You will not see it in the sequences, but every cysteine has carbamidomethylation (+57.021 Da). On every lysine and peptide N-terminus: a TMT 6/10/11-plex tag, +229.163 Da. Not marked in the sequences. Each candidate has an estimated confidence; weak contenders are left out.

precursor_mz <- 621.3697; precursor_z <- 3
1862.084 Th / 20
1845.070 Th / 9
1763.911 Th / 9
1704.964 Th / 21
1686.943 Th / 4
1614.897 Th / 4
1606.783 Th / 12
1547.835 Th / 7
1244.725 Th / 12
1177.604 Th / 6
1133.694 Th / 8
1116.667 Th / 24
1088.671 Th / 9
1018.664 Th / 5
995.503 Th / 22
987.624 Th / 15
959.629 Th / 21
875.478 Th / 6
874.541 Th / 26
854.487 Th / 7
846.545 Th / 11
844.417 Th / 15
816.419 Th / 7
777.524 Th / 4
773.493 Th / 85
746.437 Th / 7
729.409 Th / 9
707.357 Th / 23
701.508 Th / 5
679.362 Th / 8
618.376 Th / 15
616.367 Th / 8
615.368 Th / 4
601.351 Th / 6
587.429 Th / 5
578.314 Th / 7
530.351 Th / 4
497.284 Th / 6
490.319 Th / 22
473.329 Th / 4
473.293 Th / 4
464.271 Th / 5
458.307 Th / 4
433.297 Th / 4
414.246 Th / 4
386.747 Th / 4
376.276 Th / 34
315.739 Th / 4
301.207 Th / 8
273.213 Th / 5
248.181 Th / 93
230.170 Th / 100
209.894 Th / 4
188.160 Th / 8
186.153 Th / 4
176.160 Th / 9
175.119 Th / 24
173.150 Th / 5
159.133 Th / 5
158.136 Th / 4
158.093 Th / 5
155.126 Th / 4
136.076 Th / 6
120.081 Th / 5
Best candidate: KADTLEQQNK, probability 99%
PTMs: only the fixed ones | Monoisotopic mass: 1861.0878 Da | Measured neutral mass: 1861.087 Da | Order not fixed by the main ion series: A2-D3
Assignments: 230.170 is whole tag; 376.276 is y1+; 473.293 is y2-NH3+; 490.319 is y2+; 587.429 is b1+; 601.351 is y3-NH3+; 615.368 is p-H2O+++; 618.376 is y3+; 729.409 is y4-NH3+; 746.437 is y4+; 773.493 is b3+; 846.545 is a4+; 874.541 is b4+; 875.478 is y5+; 959.629 is a5+; 987.624 is b5+; 1088.671 is a6+; 1116.667 is b6+; 1244.725 is b7+; 1862.084 is p+

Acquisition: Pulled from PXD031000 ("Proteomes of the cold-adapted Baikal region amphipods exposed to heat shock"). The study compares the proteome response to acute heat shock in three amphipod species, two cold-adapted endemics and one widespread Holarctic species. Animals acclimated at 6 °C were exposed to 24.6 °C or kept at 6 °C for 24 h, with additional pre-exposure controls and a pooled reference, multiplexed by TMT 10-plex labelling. The enzyme used for digestion was trypsin. Spectra from Q Exactive. Note that fragments of known charge are reported as if singly charged.